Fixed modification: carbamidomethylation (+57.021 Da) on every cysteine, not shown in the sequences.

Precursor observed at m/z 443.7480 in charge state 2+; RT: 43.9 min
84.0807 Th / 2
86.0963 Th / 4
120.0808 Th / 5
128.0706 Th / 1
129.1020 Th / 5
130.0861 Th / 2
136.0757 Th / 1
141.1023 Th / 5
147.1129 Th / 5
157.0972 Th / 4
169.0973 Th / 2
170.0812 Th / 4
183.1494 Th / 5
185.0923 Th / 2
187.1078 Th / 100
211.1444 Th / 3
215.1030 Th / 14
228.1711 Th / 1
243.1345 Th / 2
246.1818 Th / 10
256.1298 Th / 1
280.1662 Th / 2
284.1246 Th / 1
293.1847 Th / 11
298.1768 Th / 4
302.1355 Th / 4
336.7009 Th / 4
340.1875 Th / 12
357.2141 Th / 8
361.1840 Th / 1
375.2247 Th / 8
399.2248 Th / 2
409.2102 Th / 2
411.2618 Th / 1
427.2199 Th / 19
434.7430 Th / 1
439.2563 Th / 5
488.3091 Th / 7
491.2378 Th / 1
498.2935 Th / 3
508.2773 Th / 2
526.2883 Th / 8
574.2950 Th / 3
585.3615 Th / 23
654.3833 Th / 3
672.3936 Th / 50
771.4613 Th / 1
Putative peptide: N(deam)VSPIEVK - 99%
Molecular formula: C39H67N9O14 | Monoisotopic mass: 885.4807 Da | Measured neutral mass: 885.481 Da | Order not fixed by the main ion series: none
Assigned peaks: 147.11 [y1], 246.18 [y2], 375.22 [y3], 488.31 [y4], 585.36 [y5], 293.18 [y5^2+], 672.39 [y6], 336.70 [y6^2+], 771.46 [y7], 215.10 [b2], 302.14 [b3], 129.10 [y1-18], 130.09 [y1-17], 228.17 [y2-18], 357.21 [y3-18], 654.38 [y6-18], 284.12 [b3-18], 187.11 [a2], 434.74 [precursor-18^2+], 157.10 [internal-SP-28], 183.15 [internal-PI-28], 185.09 [internal-SP], 211.14 [internal-PI], 243.13 [internal-IE], 280.17 [internal-SPI-18], 298.18 [internal-SPI], 340.19 [internal-PIE], 427.22 [internal-SPIE], 439.26 [internal-PIEV], 84.08 [K-17 immonium], 86.10 [L/I immonium]

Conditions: The biological material was derived from Lathyrus oleraceus. Sample details: material: chloroplast membrane fraction; extract: sucrose gradient membrane fraction, in-gel tryptic digest. The protein sample was treated with trypsin for digestion. The peptides were measured on Orbitrap Eclipse.